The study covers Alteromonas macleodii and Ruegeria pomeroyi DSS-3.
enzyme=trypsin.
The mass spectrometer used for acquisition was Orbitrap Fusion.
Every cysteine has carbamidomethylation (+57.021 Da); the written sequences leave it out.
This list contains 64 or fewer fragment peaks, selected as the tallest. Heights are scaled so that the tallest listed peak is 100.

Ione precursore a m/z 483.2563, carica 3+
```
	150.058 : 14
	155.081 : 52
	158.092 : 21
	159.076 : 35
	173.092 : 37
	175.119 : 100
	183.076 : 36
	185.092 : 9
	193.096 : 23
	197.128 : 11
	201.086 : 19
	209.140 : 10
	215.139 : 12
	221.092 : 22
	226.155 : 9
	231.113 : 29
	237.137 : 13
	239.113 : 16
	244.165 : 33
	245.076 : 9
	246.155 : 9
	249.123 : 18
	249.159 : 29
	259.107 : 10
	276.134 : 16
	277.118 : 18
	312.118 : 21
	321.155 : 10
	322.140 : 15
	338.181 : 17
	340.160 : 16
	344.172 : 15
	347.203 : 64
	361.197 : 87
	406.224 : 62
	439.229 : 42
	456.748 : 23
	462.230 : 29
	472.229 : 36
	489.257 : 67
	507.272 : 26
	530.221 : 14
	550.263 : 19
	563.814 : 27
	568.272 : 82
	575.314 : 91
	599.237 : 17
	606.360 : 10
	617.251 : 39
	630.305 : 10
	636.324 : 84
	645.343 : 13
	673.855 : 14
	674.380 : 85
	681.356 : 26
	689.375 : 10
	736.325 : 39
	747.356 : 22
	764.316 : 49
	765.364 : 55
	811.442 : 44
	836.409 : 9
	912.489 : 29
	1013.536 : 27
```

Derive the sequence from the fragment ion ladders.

With a charge of 3+, the precursor at m/z 483.2563 amounts to 1446.747 Da as a neutral molecule.

y series, reading in from the C-terminus, initial value water plus a proton (19.018):
y1 175.119: +156.101 = R
y2 246.155: +71.036 = A
y3 347.203: +101.048 = T
y4 462.230: +115.027 = D
y5 575.314: +113.084 = L/I
y6 674.380: +99.066 = V
y7 811.442: +137.062 = H
y8 912.489: +101.047 = T
y9 1013.536: +101.047 = T
MH+ - last y ion: 434.22 = an unassigned stretch

Beginning at a proton (1.007), read the b ions from the N-terminus:
b2 159.076: +158.069 = a mass that would fit A + S, or G + T
b3 322.140: +163.064 = Y

Joining the ladders at b 322.140 and y 1013.536: 113.09 = L/I

Sequence with mass gaps: [158.069 Da]YLTTHVLDTAR. Leu and Ile weigh the same, so both are written L.

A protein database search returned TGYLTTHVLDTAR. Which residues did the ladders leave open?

Gap 158.069 -> TG (158.069)
Calculated mass 1446.747 Da; observed 1446.747 Da.

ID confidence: almost certain, 99%
Ions assigned: 158.092 y1-17, 159.076 b2, 175.119 y1, 246.155 y2, 322.140 b3, 340.160 int TTH, 347.203 y3, 406.224 y7^2, 456.748 y8^2, 462.230 y4, 507.272 y9^2, 563.814 y10^2, 575.314 y5, 645.343 y11^2, 673.855 y12^2, 674.380 y6, 811.442 y7, 912.489 y8, 1013.536 y9
Likely co-fragmented peptide: DREESFIETYR [z=3] - 338.181 y2, 439.229 y3, 530.221 b4, 568.272 y4, 617.251 b5, 681.356 y5, 764.316 b6